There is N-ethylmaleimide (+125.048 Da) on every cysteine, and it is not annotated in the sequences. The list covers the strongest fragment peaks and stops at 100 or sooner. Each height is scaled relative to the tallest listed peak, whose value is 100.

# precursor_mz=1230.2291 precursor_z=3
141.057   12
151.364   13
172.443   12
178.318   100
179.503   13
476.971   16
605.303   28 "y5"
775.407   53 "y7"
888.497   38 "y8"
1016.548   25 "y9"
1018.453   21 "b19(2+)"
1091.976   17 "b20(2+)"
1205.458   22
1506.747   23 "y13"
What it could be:
* ASDSGVFEHQM[Oxidation]PGGQYTNLM[Oxidation]FQSQQLGLSGQWK [60%]
* something else [40%]
Observed mass: 3687.665 Da

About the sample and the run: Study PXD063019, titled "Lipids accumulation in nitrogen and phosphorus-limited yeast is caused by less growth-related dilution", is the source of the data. Organisms in this study: Yarrowia lipolytica and Rhodotorula toruloides. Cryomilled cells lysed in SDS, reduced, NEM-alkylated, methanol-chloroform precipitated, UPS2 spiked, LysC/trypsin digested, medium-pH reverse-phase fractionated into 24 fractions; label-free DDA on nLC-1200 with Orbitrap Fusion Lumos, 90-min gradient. The peptides result from digestion with trypsin. These are HCD spectra.